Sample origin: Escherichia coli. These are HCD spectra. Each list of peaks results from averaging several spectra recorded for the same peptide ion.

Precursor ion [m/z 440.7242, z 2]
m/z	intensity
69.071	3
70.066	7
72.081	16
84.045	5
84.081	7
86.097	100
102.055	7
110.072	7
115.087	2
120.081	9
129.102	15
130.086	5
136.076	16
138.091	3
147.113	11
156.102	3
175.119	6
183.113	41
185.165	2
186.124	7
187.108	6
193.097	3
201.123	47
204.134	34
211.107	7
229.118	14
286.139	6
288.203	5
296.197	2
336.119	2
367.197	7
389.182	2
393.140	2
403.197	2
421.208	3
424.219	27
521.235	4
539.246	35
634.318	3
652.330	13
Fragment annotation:
147.113 → y1 +K
204.134 → y2 +G
367.197 → y3 +Y
424.219 → y4 +G
539.246 → y5 +D
652.330 → y6 +I
229.118 → b2 +EV
129.102 → y1-18
130.086 → y1-17
186.124 → y2-18
187.108 → y2-17
521.235 → y5-18
634.318 → y6-18
211.107 → b2-18
102.055 → a1
201.123 → a2
286.139 → int. IDG
336.119 → int. DGY
393.140 → int. DGYG
72.081 → immonium V
84.045 → immonium E-18
84.081 → immonium K-17
86.097 → immonium L/I
136.076 → immonium Y
Assignment: EVIDGYGK (99%)
Matched intensity: 80% | Backbone bonds with an ion: 6 of 7 | Protein match: Lipopolysaccharide export system protein LptA (lptA, P0ADV1) | Position in protein: 84-91 | Protein's organism: Escherichia coli